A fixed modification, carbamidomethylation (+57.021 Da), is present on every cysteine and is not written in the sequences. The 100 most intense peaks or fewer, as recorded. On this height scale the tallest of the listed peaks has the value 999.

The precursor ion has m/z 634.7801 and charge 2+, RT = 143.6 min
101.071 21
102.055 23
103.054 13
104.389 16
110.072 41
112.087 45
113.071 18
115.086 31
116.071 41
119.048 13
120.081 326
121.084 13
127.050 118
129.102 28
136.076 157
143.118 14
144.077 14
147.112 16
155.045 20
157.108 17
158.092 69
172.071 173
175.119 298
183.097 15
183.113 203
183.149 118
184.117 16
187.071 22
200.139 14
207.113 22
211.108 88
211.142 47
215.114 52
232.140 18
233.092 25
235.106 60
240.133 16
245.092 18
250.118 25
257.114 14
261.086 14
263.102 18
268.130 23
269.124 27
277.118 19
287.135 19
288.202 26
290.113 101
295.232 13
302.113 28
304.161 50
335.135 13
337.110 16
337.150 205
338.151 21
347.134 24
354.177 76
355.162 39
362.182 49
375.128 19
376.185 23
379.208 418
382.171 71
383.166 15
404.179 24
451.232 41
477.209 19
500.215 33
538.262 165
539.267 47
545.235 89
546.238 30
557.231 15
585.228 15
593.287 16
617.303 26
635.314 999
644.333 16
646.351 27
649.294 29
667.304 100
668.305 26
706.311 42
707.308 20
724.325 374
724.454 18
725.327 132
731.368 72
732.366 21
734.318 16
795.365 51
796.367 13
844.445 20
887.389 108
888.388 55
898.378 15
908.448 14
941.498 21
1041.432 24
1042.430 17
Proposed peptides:
* (pyro)-QVGNYGESFER | 99%
Modifications: cyclisation to pyroglutamate on the N-terminus
Elemental formula: C55H77N15O20
Calculated mass: 1267.5469 Da
Share of listed intensity explained: 50%
Bond coverage: 9 of 10
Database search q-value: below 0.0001
Neutral mass: 1267.546 Da
Residues whose order the peaks leave open: Q1-V2
Ions assigned:
101.071 immonium Q
102.055 immonium E
112.087 immonium R-NH3
120.081 immonium F
121.084 immonium F isotope
136.076 immonium Y
144.077 internal GN-CO
157.108 y1-H2O
158.092 y1-NH3
172.071 internal GN
175.119 y1
183.113 a2
184.117 a2 isotope
187.071 internal GE
207.113 internal SF-CO
211.108 b2
235.106 internal SF
240.133 a3
250.118 b3-H2O
268.130 b3
277.118 internal FE
287.135 y2-NH3
304.161 y2
335.135 internal GNY
354.177 a4
382.171 b4
451.232 y3
538.262 y4
539.267 y4 isotope
545.235 b5
546.238 b5 isotope
585.228 b6-NH3
649.294 y5-H2O
667.304 y5
668.305 y5 isotope
706.311 y6-H2O
724.325 y6
725.327 y6 isotope
887.389 y7
888.388 y7 isotope
1041.432 y9-NH3
1042.430 y9-NH3 isotope

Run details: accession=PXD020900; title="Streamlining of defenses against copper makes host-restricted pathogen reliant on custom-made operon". The sample analysed here came from Bordetella bronchiseptica. The digest was prepared with trypsin. The spectra were recorded on Q Exactive.